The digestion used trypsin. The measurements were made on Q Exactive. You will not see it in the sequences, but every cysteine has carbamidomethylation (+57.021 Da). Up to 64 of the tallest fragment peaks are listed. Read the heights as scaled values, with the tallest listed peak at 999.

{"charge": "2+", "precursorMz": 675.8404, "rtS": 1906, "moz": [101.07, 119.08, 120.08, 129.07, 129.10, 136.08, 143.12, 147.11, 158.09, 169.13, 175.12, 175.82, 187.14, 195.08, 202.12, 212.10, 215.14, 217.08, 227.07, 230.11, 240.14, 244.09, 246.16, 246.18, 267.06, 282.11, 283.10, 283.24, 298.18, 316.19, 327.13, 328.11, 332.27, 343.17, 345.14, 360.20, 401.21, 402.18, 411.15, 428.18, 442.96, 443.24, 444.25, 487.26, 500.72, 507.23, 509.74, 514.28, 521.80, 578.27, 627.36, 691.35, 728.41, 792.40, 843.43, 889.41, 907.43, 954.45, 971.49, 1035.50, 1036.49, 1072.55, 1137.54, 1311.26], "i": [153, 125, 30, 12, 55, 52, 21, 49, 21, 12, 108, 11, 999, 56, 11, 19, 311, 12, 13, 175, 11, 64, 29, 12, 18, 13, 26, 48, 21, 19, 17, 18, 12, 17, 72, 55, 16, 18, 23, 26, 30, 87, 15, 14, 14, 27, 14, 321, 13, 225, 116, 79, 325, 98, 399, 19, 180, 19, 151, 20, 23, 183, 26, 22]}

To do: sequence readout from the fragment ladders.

The uncharged mass of the precursor at m/z 675.8404 (2+) is 1349.666 Da.

Beginning at water plus a proton (19.018), read the y ions from the C-terminus:
y1 175.12: +156.10 = R
y2 246.16: +71.04 = A
y3 360.20: +114.04 = N
y4 507.23: +147.03 = M(+15.99)
y5 578.27: +71.04 = A
y6 691.35: +113.08 = L/I
y7 792.40: +101.05 = T
y8 907.43: +115.03 = D
y9 1035.50: +128.07 = Q
Step from the final y ion to the whole peptide (MH+): 315.17 = an unread stretch

b ions, from the N-terminus, starting at a proton (1.007):
b2 215.14: +214.13 = a gap that could be L/I + T
b3 316.19: +101.05 = T
b4 444.25: +128.06 = Q

These steps get as far as (214.13 Da)TQDTLAM(+15.99)NAR, leaving the gaps open. L = Leu or Ile.

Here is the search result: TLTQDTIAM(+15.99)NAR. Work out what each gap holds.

TL weighs 214.132, for the gap of 214.13.
Total: 1349.661 Da calculated, 1349.666 Da from the precursor.

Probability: 0.99
Matched peaks:
175.12  y1
246.16  y2
360.20  y3
507.23  y4
578.27  y5
691.35  y6
792.40  y7
907.43  y8
1035.50  y9
215.14  b2
316.19  b3
444.25  b4
158.09  y1-NH3
343.17  y3-NH3
443.24  y4-CH4SO
514.28  y5-CH4SO
627.36  y6-CH4SO
728.41  y7-CH4SO
843.43  y8-CH4SO
889.41  y8-H2O
509.74  y9-NH3++
1072.55  y10-CH4SO
298.18  b3-H2O
187.14  a2
202.12  int. TQ-CO
212.10  int. TQ-H2O
217.08  int. DT
230.11  int. TQ
244.09  int. QD
327.13  int. TQD-H2O
345.14  int. TQD
401.21  int. DTIA
101.07  immonium Q